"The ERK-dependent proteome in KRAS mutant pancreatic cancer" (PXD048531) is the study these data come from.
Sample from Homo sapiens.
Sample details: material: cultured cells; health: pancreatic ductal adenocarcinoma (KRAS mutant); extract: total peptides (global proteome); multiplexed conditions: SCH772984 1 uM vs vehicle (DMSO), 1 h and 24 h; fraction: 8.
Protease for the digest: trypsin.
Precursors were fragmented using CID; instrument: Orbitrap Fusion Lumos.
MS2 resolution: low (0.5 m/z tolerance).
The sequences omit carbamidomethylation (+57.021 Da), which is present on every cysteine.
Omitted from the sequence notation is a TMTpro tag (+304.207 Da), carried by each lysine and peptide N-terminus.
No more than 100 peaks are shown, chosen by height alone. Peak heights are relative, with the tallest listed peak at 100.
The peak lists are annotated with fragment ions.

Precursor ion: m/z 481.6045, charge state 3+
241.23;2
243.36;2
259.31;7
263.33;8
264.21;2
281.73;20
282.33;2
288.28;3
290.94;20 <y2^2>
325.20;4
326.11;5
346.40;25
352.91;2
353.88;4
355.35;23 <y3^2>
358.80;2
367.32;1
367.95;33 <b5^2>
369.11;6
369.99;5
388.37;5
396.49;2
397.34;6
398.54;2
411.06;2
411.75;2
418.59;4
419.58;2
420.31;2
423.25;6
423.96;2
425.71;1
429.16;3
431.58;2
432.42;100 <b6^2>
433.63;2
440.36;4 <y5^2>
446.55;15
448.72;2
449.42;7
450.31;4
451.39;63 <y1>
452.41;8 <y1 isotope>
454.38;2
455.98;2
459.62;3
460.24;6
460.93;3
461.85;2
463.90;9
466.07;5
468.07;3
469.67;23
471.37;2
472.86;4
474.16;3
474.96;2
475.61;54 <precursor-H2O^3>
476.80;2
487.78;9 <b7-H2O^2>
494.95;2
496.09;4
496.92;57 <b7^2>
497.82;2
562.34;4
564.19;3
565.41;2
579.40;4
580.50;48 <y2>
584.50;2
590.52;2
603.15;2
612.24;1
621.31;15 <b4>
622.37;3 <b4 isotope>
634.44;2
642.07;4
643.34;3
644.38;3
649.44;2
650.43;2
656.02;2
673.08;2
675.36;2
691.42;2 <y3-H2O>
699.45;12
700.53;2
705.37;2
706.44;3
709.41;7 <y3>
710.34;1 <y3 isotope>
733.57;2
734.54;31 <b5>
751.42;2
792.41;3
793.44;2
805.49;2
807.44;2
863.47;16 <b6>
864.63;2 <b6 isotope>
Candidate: DGSGLEEK, probability 0.99
Mass error: +0.5 ppm
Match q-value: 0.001
Taxon: Homo sapiens
Order not shown by the fragments: D1-S3